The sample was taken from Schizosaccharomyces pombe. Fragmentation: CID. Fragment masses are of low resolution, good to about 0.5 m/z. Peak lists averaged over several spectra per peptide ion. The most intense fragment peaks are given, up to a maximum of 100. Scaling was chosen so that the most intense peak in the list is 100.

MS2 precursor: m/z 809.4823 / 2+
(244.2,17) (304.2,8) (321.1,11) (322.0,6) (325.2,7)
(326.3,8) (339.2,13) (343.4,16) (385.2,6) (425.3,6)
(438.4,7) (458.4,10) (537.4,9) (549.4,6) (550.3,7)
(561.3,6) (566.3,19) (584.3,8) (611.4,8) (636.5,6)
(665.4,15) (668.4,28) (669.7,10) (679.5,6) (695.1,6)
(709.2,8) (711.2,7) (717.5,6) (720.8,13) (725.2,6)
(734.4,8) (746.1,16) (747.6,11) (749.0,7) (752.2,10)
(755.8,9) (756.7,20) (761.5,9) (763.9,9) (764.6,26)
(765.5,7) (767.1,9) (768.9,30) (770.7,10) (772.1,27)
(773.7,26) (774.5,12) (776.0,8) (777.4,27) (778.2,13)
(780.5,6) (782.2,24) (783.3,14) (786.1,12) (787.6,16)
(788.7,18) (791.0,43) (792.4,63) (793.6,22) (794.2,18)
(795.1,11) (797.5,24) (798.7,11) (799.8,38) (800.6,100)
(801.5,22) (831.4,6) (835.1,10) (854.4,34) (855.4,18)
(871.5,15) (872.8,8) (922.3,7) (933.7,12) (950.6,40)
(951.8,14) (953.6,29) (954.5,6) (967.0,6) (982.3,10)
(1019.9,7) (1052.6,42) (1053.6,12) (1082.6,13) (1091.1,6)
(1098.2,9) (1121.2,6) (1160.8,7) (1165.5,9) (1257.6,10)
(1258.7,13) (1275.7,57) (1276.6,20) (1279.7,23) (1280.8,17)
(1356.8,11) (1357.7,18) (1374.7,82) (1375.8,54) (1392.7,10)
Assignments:
y(2): 244.2
b(3)-H2O: 321.1
y(3)-H2O: 325.2
b(3): 339.2
y(3): 343.4
a(4): 425.3
y(4): 458.4
b(5)-NH3: 549.4
b(5): 566.3
b(6): 665.4
y(6): 668.4
b(7): 764.6
b(7)+i: 765.5
y(7)-NH3: 780.5
y(7): 797.5
precursor-H2O^2: 800.6
y(8): 854.4
y(8)+i: 855.4
b(9): 950.6
y(9): 953.6
y(9)+i: 954.5
y(10): 1052.6
y(10)+i: 1053.6
b(11): 1160.8
y(11): 1165.5
b(12)-H2O: 1257.6
b(12)-NH3: 1258.7
b(12): 1275.7
b(12)+i: 1276.6
y(12): 1279.7
y(12)+i: 1280.8
b(13)-H2O: 1356.8
b(13)-NH3: 1357.7
b(13): 1374.7
b(13)+i: 1375.8
y(13): 1392.7
Matches:
1) KPINIVVGEPIDVPK (99%)
Modified residues: none | Calculated monoisotopic mass: 1616.9501 Da | Share of listed intensity explained: 49% | Backbone bonds with an ion: 11 of 14 | Residues whose order the peaks leave open: K1-P2, P10-I11, P14-K15